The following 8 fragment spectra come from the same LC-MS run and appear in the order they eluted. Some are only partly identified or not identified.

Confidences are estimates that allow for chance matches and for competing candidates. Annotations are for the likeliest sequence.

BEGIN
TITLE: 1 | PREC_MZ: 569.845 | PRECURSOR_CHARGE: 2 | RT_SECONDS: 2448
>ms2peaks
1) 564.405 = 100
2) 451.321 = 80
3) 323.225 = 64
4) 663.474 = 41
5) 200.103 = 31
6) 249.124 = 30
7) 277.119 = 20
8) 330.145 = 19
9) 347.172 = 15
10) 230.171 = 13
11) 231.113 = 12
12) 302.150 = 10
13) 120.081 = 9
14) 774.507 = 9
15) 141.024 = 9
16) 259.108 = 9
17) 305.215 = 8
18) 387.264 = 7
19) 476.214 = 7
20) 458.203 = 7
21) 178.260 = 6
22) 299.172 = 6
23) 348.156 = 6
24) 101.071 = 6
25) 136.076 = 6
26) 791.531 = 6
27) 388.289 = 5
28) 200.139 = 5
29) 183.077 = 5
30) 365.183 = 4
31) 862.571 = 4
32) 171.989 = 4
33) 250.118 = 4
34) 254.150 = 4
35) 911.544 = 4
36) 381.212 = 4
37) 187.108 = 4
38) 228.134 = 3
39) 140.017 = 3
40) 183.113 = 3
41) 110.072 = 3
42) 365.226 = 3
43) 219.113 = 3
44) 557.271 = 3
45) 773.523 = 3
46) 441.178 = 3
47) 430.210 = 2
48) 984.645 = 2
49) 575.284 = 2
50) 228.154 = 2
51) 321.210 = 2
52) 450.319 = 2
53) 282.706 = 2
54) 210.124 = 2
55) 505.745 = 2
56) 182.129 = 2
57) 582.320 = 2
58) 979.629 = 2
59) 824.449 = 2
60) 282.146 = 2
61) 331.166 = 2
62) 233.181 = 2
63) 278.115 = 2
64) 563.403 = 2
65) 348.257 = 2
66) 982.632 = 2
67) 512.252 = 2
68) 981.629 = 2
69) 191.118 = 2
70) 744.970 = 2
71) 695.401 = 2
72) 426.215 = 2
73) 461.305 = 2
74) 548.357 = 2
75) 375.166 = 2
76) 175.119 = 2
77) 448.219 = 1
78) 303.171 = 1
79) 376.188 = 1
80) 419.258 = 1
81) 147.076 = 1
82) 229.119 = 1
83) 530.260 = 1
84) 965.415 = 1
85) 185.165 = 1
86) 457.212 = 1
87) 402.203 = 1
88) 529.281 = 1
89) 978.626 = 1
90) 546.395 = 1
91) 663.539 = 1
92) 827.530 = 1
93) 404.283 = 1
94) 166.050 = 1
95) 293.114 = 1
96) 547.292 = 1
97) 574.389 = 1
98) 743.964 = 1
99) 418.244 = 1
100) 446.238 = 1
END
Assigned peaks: 451.321 = y1 +K[TMTpro], 564.405 = y2 +I, 663.474 = y3 +V, 791.531 = y4 +Q, 862.571 = y5 +A, 277.119 = b2 +EF, 348.156 = b3 +A, 476.214 = b4 +Q, 575.284 = b5 +V, 546.395 = y2-H2O, 773.523 = y4-H2O, 774.507 = y4-NH3, 259.108 = b2-H2O, 330.145 = b3-H2O, 458.203 = b4-H2O, 557.271 = b5-H2O, 249.124 = a2, 448.219 = a4, 547.292 = a5, 191.118 = internal FA-CO, 200.103 = internal AQ, 200.139 = internal QV-CO, 219.113 = internal FA, 228.134 = internal QV, 299.172 = internal AQV, 347.172 = internal FAQ, 446.238 = internal FAQV, 101.071 = immonium Q, 120.081 = immonium F, 305.215 = whole tag
Top hit: EFAQVIK[TMTpro]
How sure: 0.98
Mods: a TMTpro tag on K7 | Organism: Mus musculus | Order not shown by the fragments: E1-F2

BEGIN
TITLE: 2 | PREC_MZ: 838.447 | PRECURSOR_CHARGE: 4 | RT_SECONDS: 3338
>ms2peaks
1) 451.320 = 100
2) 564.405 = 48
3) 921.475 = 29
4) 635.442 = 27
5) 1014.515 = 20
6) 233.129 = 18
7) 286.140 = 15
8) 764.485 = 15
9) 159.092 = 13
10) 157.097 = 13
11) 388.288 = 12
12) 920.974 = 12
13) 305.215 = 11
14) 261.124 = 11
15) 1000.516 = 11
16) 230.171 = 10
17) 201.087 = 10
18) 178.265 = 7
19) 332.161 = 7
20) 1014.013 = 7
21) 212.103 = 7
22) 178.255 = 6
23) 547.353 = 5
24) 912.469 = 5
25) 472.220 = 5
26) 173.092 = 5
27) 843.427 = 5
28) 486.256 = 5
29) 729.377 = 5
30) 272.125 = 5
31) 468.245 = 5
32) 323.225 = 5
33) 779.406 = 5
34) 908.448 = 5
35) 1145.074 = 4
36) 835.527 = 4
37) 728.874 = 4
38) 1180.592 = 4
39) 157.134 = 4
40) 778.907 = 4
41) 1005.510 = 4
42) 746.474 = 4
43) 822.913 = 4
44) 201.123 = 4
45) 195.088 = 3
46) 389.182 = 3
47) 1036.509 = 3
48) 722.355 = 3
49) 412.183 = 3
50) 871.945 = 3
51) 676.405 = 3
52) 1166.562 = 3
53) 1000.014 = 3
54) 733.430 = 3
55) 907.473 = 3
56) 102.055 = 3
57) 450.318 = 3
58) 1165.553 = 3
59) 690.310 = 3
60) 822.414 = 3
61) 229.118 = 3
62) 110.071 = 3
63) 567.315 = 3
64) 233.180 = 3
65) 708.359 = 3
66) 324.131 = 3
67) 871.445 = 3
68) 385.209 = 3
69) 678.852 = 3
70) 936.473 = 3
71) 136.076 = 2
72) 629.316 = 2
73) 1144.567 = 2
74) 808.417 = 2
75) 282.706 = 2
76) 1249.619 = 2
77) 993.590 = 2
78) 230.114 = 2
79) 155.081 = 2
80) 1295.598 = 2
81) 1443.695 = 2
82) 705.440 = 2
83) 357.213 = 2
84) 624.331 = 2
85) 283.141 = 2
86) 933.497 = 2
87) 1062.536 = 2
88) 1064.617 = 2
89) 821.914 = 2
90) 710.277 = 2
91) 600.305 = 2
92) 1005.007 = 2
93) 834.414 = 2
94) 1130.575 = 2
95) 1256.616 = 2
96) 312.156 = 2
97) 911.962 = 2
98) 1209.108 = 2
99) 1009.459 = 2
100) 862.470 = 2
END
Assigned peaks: 451.320 = y1 +K[TMTpro], 564.405 = y2 +I, 282.706 = y2++, 635.442 = y3 +A, 764.485 = y4 +E, 835.527 = y5 +A, 993.590 = y7 +GT, 157.097 = b2 +GV, 286.140 = b3 +E, 385.209 = b4 +V, 486.256 = b5 +T, 779.406 = b8 +VGH, 908.448 = b9 +E, 1036.509 = b10 +Q, 1165.553 = b11 +E, 920.974 = b15++, 1014.013 = b16++ +W, 1062.536 = b17++ +P, 746.474 = y4-H2O, 468.245 = b5-H2O, 567.315 = b6-H2O, 624.331 = b7-H2O, 911.962 = b15-H2O++, 1005.007 = b16-H2O++, 1249.619 = b21-H2O++, 357.213 = a4, 155.081 = internal TA-H2O, 173.092 = internal TA, 195.088 = internal GH, 201.087 = internal AE, 201.123 = internal VT, 212.103 = internal AGT-H2O, 229.118 = internal VE, 230.114 = internal AGT, 233.129 = internal PY-CO, 261.124 = internal PY, 272.125 = internal AEA, 324.131 = internal GHE, 332.161 = internal PYA, 389.182 = internal PYAG, 547.353 = internal GGK[TMTpro], 733.430 = internal GGK[TMTpro]W, 102.055 = immonium E, 110.071 = immonium H, 136.076 = immonium Y, 159.092 = immonium W, 305.215 = whole tag, 1005.510 = b16-H2O++ M+1, 1166.562 = b11 M+1
Top hit: GVEVTVGHEQEEGGK[TMTpro]WPYAGTAEAIK[TMTpro]
How sure: 0.99
Mods: a TMTpro tag on K15 and a TMTpro tag on K26 | Order not shown by the fragments: G1-V2, V6-H8, E12-K15, Y18-A19, G20-T21

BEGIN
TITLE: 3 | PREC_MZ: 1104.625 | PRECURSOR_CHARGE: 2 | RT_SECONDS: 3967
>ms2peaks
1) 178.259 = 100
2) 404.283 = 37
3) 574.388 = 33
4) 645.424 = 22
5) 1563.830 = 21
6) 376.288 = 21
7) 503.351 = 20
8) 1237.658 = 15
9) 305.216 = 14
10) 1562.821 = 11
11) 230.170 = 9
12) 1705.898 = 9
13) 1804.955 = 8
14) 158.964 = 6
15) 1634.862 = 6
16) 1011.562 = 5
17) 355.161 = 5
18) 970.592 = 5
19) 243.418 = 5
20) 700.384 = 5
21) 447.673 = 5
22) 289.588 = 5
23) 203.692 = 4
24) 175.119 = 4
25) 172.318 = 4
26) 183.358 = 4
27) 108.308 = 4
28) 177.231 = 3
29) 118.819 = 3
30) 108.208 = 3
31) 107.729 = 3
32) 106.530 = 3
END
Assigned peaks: 175.119 = y1 +R, 1011.562 = y9, 1237.658 = y11 +PE, 1562.821 = y14 +PVE, 404.283 = b1 +[TMTpro]-V, 503.351 = b2 +V, 574.388 = b3 +A, 645.424 = b4 +A, 970.592 = b7 +PVE, 376.288 = a1, 355.161 = internal PEQ, 305.216 = whole tag, 1563.830 = y14 M+1
Top hit: [TMTpro]-VVAAPVEPEQLAGPELQR via the M+1 peak
How sure: 0.90
Mods: a TMTpro tag on the N-terminus | Organism: Mus musculus | Order not shown by the fragments: P5-E7, P8-E9, Q10-Q17

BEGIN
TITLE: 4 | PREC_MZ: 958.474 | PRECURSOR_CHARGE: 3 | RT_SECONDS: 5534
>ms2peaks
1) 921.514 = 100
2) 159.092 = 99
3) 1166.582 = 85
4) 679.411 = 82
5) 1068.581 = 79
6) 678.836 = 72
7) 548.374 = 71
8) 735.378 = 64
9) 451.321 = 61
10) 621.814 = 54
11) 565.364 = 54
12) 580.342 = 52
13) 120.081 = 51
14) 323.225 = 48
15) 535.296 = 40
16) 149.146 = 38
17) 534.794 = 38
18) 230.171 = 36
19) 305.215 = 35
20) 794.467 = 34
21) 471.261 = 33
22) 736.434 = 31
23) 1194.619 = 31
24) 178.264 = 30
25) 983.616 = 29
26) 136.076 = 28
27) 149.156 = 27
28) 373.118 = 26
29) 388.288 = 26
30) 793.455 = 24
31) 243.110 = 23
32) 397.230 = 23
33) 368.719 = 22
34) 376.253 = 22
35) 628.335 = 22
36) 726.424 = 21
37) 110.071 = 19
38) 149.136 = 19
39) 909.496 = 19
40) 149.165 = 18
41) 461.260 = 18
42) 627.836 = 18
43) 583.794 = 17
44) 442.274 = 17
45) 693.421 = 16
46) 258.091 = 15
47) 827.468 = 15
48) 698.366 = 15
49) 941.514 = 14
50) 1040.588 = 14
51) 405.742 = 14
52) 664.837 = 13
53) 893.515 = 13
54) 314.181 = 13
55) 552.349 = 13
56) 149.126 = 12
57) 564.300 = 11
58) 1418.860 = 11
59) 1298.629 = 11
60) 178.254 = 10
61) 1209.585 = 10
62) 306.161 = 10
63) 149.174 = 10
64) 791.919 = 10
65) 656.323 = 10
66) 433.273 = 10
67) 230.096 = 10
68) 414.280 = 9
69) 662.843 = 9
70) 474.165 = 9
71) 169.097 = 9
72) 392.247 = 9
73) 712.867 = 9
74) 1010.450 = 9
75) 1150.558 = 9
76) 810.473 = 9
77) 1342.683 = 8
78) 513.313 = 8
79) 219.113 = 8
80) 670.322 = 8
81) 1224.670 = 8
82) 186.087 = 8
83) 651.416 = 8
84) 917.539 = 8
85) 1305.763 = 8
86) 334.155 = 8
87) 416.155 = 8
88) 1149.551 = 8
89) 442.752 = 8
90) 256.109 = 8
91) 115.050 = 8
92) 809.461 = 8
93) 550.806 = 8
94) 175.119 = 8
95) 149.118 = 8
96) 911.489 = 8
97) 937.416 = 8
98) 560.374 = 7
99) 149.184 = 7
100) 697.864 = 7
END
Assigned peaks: 451.321 = y1 +K[TMTpro], 565.364 = y2 +N, 693.421 = y3 +Q, 794.467 = y4 +T, 909.496 = y5 +D, 1166.582 = y7 +PC[Carbamidomethyl], 583.794 = y7++, 376.253 = b1 +[TMTpro]-A, 433.273 = b2 +G, 580.342 = b3 +F, 679.411 = b4 +V, 736.434 = b5 +G, 793.455 = b6 +G, 921.514 = b7 +Q, 1068.581 = b8 +F, 1149.551 = y7-NH3, 552.349 = a3, 651.416 = a4, 893.515 = a7, 1040.588 = a8, 243.110 = internal GGQ, 373.118 = internal PC[Carbamidomethyl]D, 474.165 = internal PC[Carbamidomethyl]DT, 120.081 = immonium F, 136.076 = immonium Y, 159.092 = immonium W, 305.215 = whole tag, 1150.558 = y7-NH3 M+1
Top hit: [TMTpro]-AGFVGGQFWSAYMPC[Carbamidomethyl]DTQNK[TMTpro] via the M+1 peak
How sure: 0.99
Mods: a TMTpro tag on the N-terminus, carbamidomethylation on C15 and a TMTpro tag on K20 | Organism: Mus musculus | Order not shown by the fragments: W9-M13, P14-C15

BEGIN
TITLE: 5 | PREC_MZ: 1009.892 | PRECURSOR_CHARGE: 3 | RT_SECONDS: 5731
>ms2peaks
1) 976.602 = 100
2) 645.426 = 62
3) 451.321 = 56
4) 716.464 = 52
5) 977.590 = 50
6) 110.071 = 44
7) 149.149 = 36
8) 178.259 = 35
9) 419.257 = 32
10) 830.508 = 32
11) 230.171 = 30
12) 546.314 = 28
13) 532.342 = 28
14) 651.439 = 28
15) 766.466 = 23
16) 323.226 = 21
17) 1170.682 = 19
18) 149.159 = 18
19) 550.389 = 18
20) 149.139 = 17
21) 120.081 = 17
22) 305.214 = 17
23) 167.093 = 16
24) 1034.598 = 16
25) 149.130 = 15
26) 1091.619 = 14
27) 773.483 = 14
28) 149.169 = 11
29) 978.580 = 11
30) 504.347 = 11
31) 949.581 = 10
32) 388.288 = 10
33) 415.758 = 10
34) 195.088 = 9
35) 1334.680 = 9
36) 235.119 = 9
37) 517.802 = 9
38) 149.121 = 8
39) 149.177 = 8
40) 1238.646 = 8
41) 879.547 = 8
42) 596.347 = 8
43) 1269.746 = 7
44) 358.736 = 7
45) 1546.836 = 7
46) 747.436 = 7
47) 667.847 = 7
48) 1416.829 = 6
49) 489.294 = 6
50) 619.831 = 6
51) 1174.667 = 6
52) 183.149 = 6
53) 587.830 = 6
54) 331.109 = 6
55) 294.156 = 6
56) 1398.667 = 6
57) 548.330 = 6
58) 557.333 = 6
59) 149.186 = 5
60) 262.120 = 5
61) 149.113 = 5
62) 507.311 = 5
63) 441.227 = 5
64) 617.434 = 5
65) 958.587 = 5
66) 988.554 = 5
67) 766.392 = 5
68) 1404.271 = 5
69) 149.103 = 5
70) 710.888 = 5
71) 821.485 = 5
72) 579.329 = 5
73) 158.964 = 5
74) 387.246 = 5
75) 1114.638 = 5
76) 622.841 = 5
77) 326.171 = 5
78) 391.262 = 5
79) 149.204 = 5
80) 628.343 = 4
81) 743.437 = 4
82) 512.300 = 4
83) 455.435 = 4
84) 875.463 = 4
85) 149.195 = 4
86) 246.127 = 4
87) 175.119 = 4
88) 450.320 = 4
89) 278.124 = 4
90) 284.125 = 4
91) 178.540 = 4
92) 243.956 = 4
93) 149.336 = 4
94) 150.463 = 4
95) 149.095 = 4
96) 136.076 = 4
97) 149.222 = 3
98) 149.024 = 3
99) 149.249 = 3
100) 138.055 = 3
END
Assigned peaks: 451.321 = y1 +K[TMTpro], 550.389 = y2 +V, 651.439 = y3 +T, 766.466 = y4 +D, 879.547 = y5 +L, 976.602 = y6 +P, 557.333 = y7++ +H, 1170.682 = y8 +G, 1269.746 = y9 +V, 1416.829 = y10 +F, 419.257 = b1 +[TMTpro]-N, 532.342 = b2 +L, 645.426 = b3 +L, 716.464 = b4 +A, 773.483 = b5 +G, 830.508 = b6 +G, 1034.598 = b8 +FG, 1091.619 = b9 +G, 1238.646 = b10 +M[Oxidation], 958.587 = y6-H2O, 548.330 = y7-H2O++, 1334.680 = b11-CH4SO, 1546.836 = b13-CH4SO, 391.262 = a1, 504.347 = a2, 617.434 = a3, 167.093 = internal GH-CO, 195.088 = internal GH, 235.119 = internal HP, 262.120 = internal GGF, 294.156 = internal VGH, 326.171 = internal PLD, 441.227 = internal FVGH, 110.071 = immonium H, 120.081 = immonium F, 305.214 = whole tag
Top hit: [TMTpro]-NLLAGGFGGM[Oxidation]C[Carbamidomethyl]LVFVGHPLDTVK[TMTpro] via the M+1 peak
How sure: 0.99
Mods: a TMTpro tag on the N-terminus, oxidation on M10, carbamidomethylation on C11 and a TMTpro tag on K23 | Organism: Mus musculus | Order not shown by the fragments: F7-G8, C11-V13

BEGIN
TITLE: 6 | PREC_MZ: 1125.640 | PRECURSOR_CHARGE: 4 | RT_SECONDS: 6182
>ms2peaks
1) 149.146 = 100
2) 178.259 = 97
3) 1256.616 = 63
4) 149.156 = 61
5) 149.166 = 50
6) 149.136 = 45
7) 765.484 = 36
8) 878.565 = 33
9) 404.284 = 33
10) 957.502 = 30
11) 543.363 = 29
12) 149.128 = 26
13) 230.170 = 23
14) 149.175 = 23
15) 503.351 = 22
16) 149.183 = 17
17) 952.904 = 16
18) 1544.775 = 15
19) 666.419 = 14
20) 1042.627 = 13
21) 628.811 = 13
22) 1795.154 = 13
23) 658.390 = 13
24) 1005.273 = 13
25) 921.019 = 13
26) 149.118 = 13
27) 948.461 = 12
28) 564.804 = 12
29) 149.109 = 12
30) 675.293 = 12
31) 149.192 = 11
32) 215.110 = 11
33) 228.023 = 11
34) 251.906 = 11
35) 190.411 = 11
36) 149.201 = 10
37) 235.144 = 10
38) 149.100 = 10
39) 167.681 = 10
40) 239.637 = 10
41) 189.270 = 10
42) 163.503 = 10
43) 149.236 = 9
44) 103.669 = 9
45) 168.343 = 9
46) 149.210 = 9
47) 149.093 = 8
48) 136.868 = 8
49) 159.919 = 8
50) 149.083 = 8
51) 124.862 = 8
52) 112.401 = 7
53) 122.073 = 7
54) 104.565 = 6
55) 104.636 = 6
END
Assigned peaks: 543.363 = y5, 658.390 = y6 +D, 957.502 = y9 +SPD, 1256.616 = y12 +PSD, 628.811 = y12++, 404.284 = b1 +[TMTpro]-V, 503.351 = b2 +V, 666.419 = b3 +Y, 765.484 = b4 +V, 878.565 = b5 +L, 952.904 = b18+++
Top hit: [TMTpro]-VVYVLPMLTIK[TMTpro]EDK[TMTpro]GTGVVTSVPSDSPDDLAALR via the M+1 peak
How sure: 0.90
Mods: a TMTpro tag on the N-terminus, a TMTpro tag on K11 and a TMTpro tag on K14 | Organism: Mus musculus | Order not shown by the fragments: P6-V18, V19-V22, P23-D25, S26-D28, L30-R34

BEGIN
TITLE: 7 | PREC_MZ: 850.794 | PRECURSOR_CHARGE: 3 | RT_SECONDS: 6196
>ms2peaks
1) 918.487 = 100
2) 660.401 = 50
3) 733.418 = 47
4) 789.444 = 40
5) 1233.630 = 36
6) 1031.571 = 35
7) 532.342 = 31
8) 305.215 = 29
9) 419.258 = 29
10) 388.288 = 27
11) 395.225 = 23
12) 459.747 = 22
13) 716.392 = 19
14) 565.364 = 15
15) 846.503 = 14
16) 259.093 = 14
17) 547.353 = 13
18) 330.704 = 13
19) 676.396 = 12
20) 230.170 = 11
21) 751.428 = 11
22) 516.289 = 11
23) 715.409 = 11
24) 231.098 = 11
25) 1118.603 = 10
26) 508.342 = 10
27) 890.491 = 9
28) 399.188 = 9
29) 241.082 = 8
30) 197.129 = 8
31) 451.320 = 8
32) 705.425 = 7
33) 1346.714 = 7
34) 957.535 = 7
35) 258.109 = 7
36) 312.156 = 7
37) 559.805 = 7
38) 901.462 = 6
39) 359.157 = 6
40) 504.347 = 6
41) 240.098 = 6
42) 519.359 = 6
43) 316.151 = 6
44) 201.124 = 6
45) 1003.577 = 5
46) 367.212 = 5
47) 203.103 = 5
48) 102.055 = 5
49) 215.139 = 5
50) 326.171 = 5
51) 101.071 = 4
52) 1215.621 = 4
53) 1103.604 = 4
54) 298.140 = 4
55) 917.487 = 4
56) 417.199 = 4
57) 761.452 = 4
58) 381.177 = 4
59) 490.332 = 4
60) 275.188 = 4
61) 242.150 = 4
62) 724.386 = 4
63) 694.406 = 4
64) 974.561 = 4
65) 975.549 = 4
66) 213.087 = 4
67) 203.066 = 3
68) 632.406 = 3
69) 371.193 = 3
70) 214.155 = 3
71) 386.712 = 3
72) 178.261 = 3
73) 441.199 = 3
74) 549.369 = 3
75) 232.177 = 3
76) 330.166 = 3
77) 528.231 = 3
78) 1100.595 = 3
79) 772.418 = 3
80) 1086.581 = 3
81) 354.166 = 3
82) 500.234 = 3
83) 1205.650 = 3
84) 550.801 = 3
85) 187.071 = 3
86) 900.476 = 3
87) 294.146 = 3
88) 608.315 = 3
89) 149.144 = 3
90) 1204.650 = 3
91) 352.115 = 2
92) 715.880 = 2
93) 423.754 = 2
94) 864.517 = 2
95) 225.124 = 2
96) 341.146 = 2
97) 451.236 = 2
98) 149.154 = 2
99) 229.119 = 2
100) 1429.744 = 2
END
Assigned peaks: none made
Top hit: no confident match

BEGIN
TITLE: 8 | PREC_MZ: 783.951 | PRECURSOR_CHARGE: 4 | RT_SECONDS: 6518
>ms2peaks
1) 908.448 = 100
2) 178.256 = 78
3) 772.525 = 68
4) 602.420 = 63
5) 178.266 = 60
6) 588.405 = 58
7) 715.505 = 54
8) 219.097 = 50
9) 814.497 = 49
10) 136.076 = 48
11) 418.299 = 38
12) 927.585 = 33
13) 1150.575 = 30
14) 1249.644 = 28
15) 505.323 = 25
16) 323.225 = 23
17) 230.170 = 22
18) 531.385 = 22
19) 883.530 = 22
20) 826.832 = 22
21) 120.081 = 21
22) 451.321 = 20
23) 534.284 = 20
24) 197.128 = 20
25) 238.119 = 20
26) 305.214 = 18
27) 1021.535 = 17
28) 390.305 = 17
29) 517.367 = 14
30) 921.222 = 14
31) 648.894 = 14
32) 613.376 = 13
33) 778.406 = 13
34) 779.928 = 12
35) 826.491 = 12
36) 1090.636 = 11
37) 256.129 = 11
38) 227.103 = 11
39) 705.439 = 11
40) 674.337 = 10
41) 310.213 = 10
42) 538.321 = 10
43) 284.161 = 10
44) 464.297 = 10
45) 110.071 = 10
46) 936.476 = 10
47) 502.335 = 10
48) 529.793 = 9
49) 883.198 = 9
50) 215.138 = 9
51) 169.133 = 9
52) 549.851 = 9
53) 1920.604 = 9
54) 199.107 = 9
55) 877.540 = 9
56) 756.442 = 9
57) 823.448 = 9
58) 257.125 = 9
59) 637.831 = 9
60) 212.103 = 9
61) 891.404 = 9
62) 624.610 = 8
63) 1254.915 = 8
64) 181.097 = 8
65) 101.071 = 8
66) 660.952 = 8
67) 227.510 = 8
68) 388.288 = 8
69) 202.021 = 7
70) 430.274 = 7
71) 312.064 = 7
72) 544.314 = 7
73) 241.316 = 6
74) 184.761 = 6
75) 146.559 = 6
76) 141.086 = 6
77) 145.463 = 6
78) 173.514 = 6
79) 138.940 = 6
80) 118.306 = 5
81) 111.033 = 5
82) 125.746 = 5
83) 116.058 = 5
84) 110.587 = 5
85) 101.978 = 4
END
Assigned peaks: 674.337 = y6, 908.448 = y8 +PH, 1021.535 = y9 +I, 1150.575 = y10 +E, 1249.644 = y11 +V, 779.928 = y14++ +PVI, 823.448 = y15++ +S, 418.299 = b1 +[TMTpro]-I, 531.385 = b2 +I, 602.420 = b3 +A, 715.505 = b4 +L, 772.525 = b5 +G, 390.305 = a1, 238.119 = internal GPT-H2O, 256.129 = internal GPT, 257.125 = internal GAQ, 284.161 = internal SPV, 310.213 = internal PVI, 538.321 = internal PVIVE, 101.071 = immonium Q, 110.071 = immonium H, 120.081 = immonium F, 305.214 = whole tag
Top hit: [TMTpro]-IIALGPTGAQFLSPVIVEIPHFASHGR via the M+1 peak
How sure: 0.90
Mods: a TMTpro tag on the N-terminus | Organism: Mus musculus | Order not shown by the fragments: P6-L12, P14-I16, P20-H21, F22-R27

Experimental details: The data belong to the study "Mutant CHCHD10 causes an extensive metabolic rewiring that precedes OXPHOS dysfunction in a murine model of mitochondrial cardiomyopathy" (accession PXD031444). Material from Mus musculus was analysed. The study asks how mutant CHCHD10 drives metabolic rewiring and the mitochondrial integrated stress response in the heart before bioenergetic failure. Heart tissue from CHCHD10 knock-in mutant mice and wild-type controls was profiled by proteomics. Recorded for this sample: material: heart. Proteolytic enzyme: trypsin. Fragmentation was carried out by HCD, with Orbitrap Fusion Lumos as the instrument.